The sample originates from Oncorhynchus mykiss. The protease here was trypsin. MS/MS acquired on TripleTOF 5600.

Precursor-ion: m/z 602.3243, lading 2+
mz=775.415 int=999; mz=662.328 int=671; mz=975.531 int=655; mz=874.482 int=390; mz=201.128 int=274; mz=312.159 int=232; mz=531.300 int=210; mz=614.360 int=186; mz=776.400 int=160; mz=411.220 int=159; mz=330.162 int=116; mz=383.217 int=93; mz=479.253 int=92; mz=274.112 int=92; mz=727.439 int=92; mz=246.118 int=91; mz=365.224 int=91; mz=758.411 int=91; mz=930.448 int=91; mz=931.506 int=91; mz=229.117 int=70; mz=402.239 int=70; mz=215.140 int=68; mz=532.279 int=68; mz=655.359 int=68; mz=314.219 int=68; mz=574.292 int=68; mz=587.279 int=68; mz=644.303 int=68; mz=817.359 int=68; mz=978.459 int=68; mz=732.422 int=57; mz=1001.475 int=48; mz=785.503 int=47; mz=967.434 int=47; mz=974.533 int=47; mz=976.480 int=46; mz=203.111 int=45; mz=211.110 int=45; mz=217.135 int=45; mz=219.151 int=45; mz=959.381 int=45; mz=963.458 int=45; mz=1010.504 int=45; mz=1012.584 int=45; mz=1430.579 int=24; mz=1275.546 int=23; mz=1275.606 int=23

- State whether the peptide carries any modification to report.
  None.

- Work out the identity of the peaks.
  402.239 y3, 662.328 y5, 775.415 y6, 874.482 y7, 975.531 y8, 229.117 b2, 330.162 b3, 211.110 b2-H2O, 312.159 b3-H2O, 411.220 b4-H2O, 655.359 b6-H2O

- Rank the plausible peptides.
  EVTVLMENLR, 99%

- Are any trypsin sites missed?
  No, none.